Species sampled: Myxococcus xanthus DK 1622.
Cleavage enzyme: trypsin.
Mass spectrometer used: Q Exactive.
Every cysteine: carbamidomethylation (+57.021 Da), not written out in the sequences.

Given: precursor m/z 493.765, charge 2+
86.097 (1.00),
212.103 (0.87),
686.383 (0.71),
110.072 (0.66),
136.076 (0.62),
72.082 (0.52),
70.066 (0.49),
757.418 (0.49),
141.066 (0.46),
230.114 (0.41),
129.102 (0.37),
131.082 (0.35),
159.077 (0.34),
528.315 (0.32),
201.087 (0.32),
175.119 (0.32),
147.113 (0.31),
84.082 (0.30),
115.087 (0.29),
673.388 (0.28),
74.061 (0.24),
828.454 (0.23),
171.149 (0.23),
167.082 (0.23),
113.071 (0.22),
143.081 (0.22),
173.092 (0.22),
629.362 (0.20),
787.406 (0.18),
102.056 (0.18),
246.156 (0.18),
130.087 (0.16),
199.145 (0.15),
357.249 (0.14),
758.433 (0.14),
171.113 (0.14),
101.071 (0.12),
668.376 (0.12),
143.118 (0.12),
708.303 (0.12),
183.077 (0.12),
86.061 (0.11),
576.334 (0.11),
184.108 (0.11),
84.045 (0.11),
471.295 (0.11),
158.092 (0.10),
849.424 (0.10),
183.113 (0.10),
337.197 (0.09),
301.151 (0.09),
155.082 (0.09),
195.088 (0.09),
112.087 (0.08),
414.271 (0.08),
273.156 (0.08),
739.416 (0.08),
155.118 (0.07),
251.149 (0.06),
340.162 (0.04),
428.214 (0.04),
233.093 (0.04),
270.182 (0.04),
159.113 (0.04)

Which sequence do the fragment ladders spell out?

Precursor: m/z 493.765; charge: 2+; neutral mass: 985.515 Da.

From a start of water plus a proton (19.018), the y ions read from the C-terminal end:
y1 147.113: +128.095 = K
y3 357.249: +210.136 = possibly L/I + P (order not shown)
y4 414.271: +57.022 = G
y5 471.295: +57.024 = G
y6 528.315: +57.020 = G
y7 629.362: +101.047 = T
y8 686.383: +57.021 = G
y9 757.418: +71.035 = A
y10 828.454: +71.036 = A
From the end of the y ladder to the whole peptide (MH+): 158.07 = possibly A + S, or G + T (order not shown)

Take a proton (1.007) as the start and read the b series from the N-terminus:
b2 159.077: +158.070 = possibly A + S, or G + T (order not shown)
b3 230.114: +71.037 = A
b4 301.151: +71.037 = A

Reading, N- to C-terminus: [gap 158.070]AAGTGGG[gap 210.136]K (unresolved stretches are given as masses).

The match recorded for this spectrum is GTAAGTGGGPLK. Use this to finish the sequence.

- GT: calculated 158.069, observed 158.070
- PL: calculated 210.137, observed 210.136
Total: 985.519 Da calculated, 985.515 Da from the precursor.

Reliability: 0.99
Peaks accounted for:
- imm L/I, 86.097
- b3-H2O, 212.103
- y8, 686.383
- imm P, 70.066
- y9, 757.418
- b2-H2O, 141.066
- b3, 230.114
- y1-H2O, 129.102
- a2, 131.082
- b2, 159.077
- y6, 528.315
- y1, 147.113
- imm K-NH3, 84.082
- internal AA-CO, 115.087
- imm T, 74.061
- y10, 828.454
- internal AA, 143.081
- internal TA, 173.092
- y7, 629.362
- y1-NH3, 130.087
- y3, 357.249
- y8-H2O, 668.376
- y5, 471.295
- b4, 301.151
- internal GP, 155.082
- y4, 414.271
- a4, 273.156
- y9-H2O, 739.416
- b5-H2O, 340.162